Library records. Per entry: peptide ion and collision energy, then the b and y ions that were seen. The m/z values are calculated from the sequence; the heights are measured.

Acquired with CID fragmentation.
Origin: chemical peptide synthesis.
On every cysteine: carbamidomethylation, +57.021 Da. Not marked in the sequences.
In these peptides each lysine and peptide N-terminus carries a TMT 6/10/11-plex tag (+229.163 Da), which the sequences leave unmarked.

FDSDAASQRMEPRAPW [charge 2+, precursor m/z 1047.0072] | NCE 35
302.150 2 y2
373.187 4 y3
377.239 2 b1
492.266 21 b2
529.288 3 y4
579.298 2 b3
585.795 1 y9^2
604.299 1 b9^2
626.341 100 y5
629.311 3 y10^2
664.830 1 y11^2
669.819 9 b10^2
694.325 60 b4
700.349 55 y12^2
734.340 5 b11^2
755.383 25 y6
757.862 5 y13^2
765.362 5 b5
782.867 4 b12^2
801.378 99 y14^2
836.399 5 b6
858.892 9 y15^2
860.917 31 b13^2
886.424 14 y7
896.436 11 b14^2
923.431 8 b7
944.962 38 b15^2
1051.489 2 b8
1170.584 1 y9
1207.590 7 b9
1257.616 2 y10
1328.653 4 y11
1338.631 29 b10
1399.690 47 y12
1467.674 74 b11
1514.717 1 y13
1564.726 2 b12
1601.749 9 y14
1720.827 1 b13

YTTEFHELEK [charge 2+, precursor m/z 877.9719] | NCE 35
376.276 47 y1
393.234 27 b1
494.281 18 b2
505.318 28 y2
569.274 4 b7^2
580.811 2 y7^2
595.329 10 b3
618.402 64 y3
681.859 9 y9^2
690.338 2 b9^2
724.371 100 b4
747.445 45 y4
871.440 5 b5
884.504 18 y5
1008.499 35 b6
1031.572 62 y6
1137.541 52 b7
1160.615 17 y7
1250.625 14 b8
1261.663 25 y8
1362.710 35 y9
1379.668 28 b9

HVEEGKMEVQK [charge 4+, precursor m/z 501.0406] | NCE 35
233.652 1 b2^2
252.671 5 y2^2
298.174 13 b3^2
302.205 5 y3^2
362.695 11 b4^2
366.726 1 y4^2
367.229 10 b1
376.276 34 y1
380.226 59 b6^3
391.206 5 b5^2
423.906 38 b7^3
426.593 2 y7^3
432.247 4 y5^2
466.298 79 b2
466.920 100 b8^3
469.607 14 y8^3
504.334 5 y2
512.622 1 y9^3
542.629 25 b10^3
545.644 4 y10^3
569.835 33 b6^2
595.340 7 b3
603.403 26 y3
610.875 9 y6^2
635.355 13 b7^2
639.386 15 y7^2
699.876 38 b8^2
703.908 13 y8^2
724.383 3 b4
732.445 6 y4
749.410 20 b9^2
768.429 2 y9^2
863.486 2 y5

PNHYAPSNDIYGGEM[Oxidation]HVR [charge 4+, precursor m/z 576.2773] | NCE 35
175.119 2 y1
229.780 2 y5^3
248.787 1 y6^3
274.187 2 y2
279.644 1 y4^2
289.666 12 b3^2
344.166 1 y5^2
371.198 21 b4^2
372.677 2 y6^2
398.185 6 y10^3
401.187 6 y7^2
406.716 35 b5^2
411.246 3 y3
441.266 9 b2
455.243 1 b6^2
482.719 10 y8^2
497.561 14 y13^3
521.240 4 y14^3
539.261 9 y9^2
555.780 12 b8^2
558.282 11 y4
578.325 5 b3
596.774 2 y10^2
613.294 61 b9^2
621.281 2 y16^3
653.796 5 y11^2
659.295 4 y17^3
669.836 31 b10^2
676.974 6 b16^3
687.324 3 y5
697.312 3 y12^2
709.997 5 b17^3
741.388 5 b4
744.346 6 y6
745.838 100 y13^2
751.367 5 b11^2
779.878 3 b12^2
781.357 43 y14^2
801.367 18 y7
808.389 2 b13^2
812.425 17 b5
862.888 9 y15^2
872.910 1 b14^2
946.428 1 b15^2
964.431 14 y8
1077.515 1 y9

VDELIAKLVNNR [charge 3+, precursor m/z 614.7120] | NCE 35
289.162 4 y2
329.239 11 b1
403.205 7 y3
444.266 61 b2
486.811 7 y6^2
502.273 9 y4
522.330 18 y7^2
573.308 21 b3
578.872 12 y8^2
614.389 11 b7^2
615.357 5 y5
635.414 41 y9^2
670.931 29 b8^2
686.392 29 b4
699.935 100 y10^2
720.466 25 b9^2
757.449 23 y11^2
777.487 39 b10^2
799.476 23 b5
834.508 71 b11^2
870.513 7 b6
972.615 4 y6
1043.652 7 y7